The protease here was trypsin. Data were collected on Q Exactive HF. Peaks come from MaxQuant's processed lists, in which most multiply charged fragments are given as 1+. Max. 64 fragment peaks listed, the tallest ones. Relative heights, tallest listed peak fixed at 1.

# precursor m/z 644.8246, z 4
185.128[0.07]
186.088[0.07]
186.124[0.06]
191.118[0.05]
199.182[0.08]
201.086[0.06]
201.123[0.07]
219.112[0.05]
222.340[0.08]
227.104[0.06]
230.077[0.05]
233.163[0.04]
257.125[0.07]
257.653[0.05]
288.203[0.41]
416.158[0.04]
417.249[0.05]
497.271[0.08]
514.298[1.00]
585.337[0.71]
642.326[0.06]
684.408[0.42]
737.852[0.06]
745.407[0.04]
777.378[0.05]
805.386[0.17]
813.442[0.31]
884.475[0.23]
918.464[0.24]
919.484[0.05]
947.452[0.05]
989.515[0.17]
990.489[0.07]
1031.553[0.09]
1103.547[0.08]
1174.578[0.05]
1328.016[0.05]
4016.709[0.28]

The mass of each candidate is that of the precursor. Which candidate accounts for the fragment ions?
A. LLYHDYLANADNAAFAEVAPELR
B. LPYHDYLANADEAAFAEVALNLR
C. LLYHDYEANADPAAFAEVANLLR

LLYHDYLANADNAAFAEVAPELR, option A. The b and y ion matches total 16 for A, 1 for B and 3 for C.

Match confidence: 99%
Labelled peaks: 185.128: internal-LA; 186.088: internal-AN; 191.118: internal-AF-CO; 199.182: a2; 201.086: internal-AE; 219.112: internal-AF; 227.104: internal-PE; 230.077: internal-DN; 257.125: internal-ANA; 257.653: y4++; 288.203: y2; 416.158: internal-YHD; 417.249: y3; 497.271: y4-NH3; 514.298: y4; 585.337: y5; 642.326: b5; 684.408: y6; 737.852: b13++; 805.386: b6; 813.442: y7; 884.475: y8; 918.464: b7; 989.515: b8; 1031.553: y9; 1103.547: b9; 1174.578: b10